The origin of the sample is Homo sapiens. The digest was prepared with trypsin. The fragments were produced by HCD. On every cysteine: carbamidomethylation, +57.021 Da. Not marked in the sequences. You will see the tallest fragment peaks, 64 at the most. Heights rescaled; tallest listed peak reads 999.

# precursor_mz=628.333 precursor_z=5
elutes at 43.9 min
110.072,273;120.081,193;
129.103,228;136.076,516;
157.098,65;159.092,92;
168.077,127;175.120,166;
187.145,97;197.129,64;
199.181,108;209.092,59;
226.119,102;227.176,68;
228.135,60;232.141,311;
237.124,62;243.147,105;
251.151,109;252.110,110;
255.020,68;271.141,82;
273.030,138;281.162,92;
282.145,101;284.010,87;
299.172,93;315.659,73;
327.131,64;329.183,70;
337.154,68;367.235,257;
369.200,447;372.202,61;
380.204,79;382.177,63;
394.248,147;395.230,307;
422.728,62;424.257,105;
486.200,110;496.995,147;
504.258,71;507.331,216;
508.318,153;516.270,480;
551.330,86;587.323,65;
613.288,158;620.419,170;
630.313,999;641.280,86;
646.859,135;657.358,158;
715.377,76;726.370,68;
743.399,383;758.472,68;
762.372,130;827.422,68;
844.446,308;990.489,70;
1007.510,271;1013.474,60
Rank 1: QGLLLLHNKTPSWDKENGVYTLNFHGR
Assignment confidence: probable
Other candidates: none found
Formula: C142H217N41O40; Share of listed intensity explained: 78%; From protein: Tubby-related protein 2 (TULP2, O00295); Organism: Homo sapiens; Neutral mass: 3136.629 Da
Fragment assignments: y1 175.120, y2 232.141, y3 369.200, y4 516.270, y5 630.313, y5^2+ 315.659, y6 743.399, y6^2+ 372.202, y7 844.446, y7^2+ 422.728, y8 1007.510, y8^2+ 504.258, b3 299.172, y5-17 613.288, y6-17 726.370, y7-17 827.422, y8-17 990.489, b2-18 168.077, b3-18 281.162, b3-17 282.145, b4-18 394.248, b4-17 395.230, b5-18 507.331, b5-17 508.318, b6-18 620.419, b10-17^2+ 551.330, internal GV-28 129.103, internal GV 157.098, internal LL-28 199.181, internal LL 227.176, internal LN 228.135, internal NK 243.147, internal LH 251.151, internal HN 252.110, internal NGV 271.141, internal TLN 329.183, internal HNK 380.204, internal PSWD 486.200, imm(H) 110.072, imm(F) 120.081, imm(Y) 136.076, imm(W) 159.092